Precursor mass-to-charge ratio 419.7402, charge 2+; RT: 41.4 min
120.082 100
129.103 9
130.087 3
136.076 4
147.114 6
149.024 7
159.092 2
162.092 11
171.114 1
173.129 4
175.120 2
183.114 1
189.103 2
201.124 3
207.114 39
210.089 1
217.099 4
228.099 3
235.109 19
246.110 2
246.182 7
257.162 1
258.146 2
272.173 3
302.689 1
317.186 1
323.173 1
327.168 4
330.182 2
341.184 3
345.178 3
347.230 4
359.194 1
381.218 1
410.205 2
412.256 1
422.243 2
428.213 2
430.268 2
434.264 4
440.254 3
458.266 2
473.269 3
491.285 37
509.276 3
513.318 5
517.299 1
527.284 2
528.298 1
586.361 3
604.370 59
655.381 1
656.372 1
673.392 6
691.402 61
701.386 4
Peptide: FSLGSTVK (99%)
Formula: C38H63N9O12 | Precursor mass error: +7.4 ppm | Bond coverage: 7 of 7
Assignments: 120.082 (imm F) | 129.103 (y1-H2O+) | 130.087 (y1-NH3+) | 147.114 (y1+) | 171.114 (internal-LG) | 173.129 (internal-SL-CO) | 183.114 (internal-SL-H2O) | 201.124 (internal-SL) | 207.114 (a2+) | 217.099 (b2-H2O+) | 228.099 (internal-GST-H2O) | 235.109 (b2+) | 246.110 (internal-GST) | 246.182 (y2+) | 258.146 (internal-SLG) | 302.689 (y6++) | 330.182 (b3-H2O+) | 345.178 (internal-SLGS) | 347.230 (y3+) | 359.194 (internal-LGST) | 434.264 (y4+) | 473.269 (y5-H2O+) | 491.285 (y5+) | 586.361 (y6-H2O+) | 604.370 (y6+) | 673.392 (y7-H2O+) | 691.402 (y7+)

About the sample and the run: This one is from Homo sapiens. Fragmentation was done with HCD.